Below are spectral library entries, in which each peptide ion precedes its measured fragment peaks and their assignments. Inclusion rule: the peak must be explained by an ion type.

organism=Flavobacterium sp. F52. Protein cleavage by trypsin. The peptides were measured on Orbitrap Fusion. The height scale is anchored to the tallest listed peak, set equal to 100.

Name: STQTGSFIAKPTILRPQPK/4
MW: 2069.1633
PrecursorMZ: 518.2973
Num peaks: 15
476.798 11 y8++
516.319 16 y9-H2O++
525.324 100 y9++
551.662 18 y15+++
580.864 17 y10-NH3++
581.374 25 int PTILR
585.345 26 y16+++
589.371 42 y10++
624.887 25 y11++
681.432 36 y12++
738.459 12 y6
754.965 20 y13++
851.542 13 y7
952.589 13 y8
1049.645 93 y9
Estimated confidence: 0.99

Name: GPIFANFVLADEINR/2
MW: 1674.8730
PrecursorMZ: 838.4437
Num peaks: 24
268.167 13 b3
402.246 7 y3
415.232 11 b4
458.275 21 a5
486.264 22 b5
531.284 19 y4
583.285 13 b6-NH3
600.314 11 b6
646.310 19 y5
704.856 10 y12++
717.348 60 y6
719.381 8 a7
730.354 17 b7-NH3
747.379 14 b7
761.408 7 y13++
801.427 7 y14-NH3++
829.422 28 b8-NH3
830.432 100 y7
846.447 10 b8
929.501 24 y8
959.538 5 b9
1076.572 22 y9
1190.611 13 y10
1261.646 6 y11
Estimated confidence: 0.99